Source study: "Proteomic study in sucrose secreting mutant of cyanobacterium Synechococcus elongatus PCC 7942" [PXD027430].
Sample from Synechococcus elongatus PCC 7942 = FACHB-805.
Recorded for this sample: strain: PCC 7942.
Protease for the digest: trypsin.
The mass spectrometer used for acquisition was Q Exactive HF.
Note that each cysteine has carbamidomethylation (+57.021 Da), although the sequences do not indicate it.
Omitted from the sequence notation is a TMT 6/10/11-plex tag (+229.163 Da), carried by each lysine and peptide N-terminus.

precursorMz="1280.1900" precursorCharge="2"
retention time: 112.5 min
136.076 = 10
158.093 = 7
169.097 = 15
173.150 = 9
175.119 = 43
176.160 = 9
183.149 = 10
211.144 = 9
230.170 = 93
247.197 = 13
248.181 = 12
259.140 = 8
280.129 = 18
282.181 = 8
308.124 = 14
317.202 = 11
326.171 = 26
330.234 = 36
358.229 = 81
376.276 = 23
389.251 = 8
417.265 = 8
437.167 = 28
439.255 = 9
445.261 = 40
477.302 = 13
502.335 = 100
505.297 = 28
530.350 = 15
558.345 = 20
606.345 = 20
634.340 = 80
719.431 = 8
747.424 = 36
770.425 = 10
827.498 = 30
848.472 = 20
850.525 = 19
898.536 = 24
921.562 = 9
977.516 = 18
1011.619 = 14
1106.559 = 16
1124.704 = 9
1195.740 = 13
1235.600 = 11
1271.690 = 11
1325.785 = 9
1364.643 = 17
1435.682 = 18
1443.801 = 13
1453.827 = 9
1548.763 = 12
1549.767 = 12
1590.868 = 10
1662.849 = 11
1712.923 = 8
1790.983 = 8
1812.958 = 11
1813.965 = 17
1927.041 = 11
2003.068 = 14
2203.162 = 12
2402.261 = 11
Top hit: QFELTEEEEALIAPLDLLTR (99%)
PTMs: only the fixed ones; Molecular formula: C112[13C]4H188N25[15N]O38; Matched intensity: 70%; Species: Synechococcus elongatus; Measured neutral mass: 2558.365 Da
Matched peaks: {"158.093": "y1-NH3", "169.097": "internal AP", "175.119": "y1", "183.149": "internal PL-CO", "211.144": "internal PL", "230.170": "tag ion", "259.140": "y2-NH3", "282.181": "internal IAP", "326.171": "internal PLD", "330.234": "a1", "358.229": "b1", "389.251": "y3", "439.255": "internal PLDL", "477.302": "a2", "502.335": "y4", "505.297": "b2", "606.345": "a3", "634.340": "b3", "719.431": "a4", "747.424": "b4", "827.498": "y7", "848.472": "b5", "898.536": "y8", "977.516": "b6", "1011.619": "y9", "1106.559": "b7", "1124.704": "y10", "1195.740": "y11", "1235.600": "b8", "1364.643": "b9", "1435.682": "b10", "1453.827": "y13", "1548.763": "b11", "1549.767": "b11 13C", "1812.958": "y16", "1813.965": "y16 13C"}